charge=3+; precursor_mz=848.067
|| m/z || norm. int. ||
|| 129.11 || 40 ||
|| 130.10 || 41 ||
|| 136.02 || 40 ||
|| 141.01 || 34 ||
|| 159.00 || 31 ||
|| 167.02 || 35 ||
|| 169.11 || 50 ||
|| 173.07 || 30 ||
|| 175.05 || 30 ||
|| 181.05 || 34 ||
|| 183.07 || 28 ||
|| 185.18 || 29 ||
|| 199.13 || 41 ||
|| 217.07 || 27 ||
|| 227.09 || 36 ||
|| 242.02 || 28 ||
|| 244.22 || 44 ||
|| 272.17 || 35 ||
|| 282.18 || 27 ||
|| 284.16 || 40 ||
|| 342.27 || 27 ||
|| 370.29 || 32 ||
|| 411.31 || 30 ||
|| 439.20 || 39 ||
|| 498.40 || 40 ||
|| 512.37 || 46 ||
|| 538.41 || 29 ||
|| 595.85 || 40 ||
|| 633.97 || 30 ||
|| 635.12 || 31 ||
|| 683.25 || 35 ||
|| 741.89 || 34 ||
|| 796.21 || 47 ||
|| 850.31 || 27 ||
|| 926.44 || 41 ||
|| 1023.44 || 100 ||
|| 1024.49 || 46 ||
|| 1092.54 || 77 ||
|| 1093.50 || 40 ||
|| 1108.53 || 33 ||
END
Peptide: unknown
Observed mass: 2541.179 Da

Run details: The sample was sourced from Mus musculus. Spectra were acquired on Orbitrap Fusion Lumos. Expect fragment mass errors of up to 0.5 m/z.